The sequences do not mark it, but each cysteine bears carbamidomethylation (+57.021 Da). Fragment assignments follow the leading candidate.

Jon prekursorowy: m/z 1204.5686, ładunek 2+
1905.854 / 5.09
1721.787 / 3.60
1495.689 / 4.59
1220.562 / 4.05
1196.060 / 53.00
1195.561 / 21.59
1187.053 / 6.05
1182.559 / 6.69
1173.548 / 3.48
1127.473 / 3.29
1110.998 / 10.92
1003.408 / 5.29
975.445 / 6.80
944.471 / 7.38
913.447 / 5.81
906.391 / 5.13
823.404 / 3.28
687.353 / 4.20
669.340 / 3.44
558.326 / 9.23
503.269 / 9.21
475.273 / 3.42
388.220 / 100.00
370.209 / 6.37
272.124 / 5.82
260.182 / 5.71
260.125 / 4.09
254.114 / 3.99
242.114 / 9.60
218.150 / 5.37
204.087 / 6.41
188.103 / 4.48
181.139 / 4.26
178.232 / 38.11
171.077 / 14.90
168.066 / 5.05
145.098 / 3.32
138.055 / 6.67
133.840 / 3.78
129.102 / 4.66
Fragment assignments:
181.139 → y1
1495.689 → y13
1905.854 → y17
260.182 → b2
503.269 → b5
687.353 → b7
913.447 → b9
1721.787 → b17
669.340 → b7-H2O
475.273 → a5
1195.561 → precursor-H2O²⁺
1196.060 → precursor-NH3²⁺
242.114 → internal GTT-H2O
260.125 → internal GTT
Assignment: R[Label:13C(6)]PGGEPSPEGTTGQSYNQYSQR[Label:13C(6)] - 0.85
Mods: a heavy SILAC label on R1 and a heavy SILAC label on R22 | Molecular formula: C87[13C]12H150N32O38 | Cleavages seen: 6 of 21 | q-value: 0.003 | Species: Homo sapiens

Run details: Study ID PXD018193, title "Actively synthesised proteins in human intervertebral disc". Organism of origin: Homo sapiens. Recorded for this sample: material: annulus fibrosus; clinical group: adolescent idiopathic scoliosis (young, non-degenerated); treatment: ex vivo explant culture with heavy arginine and lysine in hypoxia (1% oxygen); time: 7 days; medium: arginine- and lysine-free alpha-MEM with 10% dialysed FBS, Arg6 and Lys4. The sample was digested using trypsin. The instrument in this experiment was Orbitrap Fusion Lumos; ions were fragmented by HCD.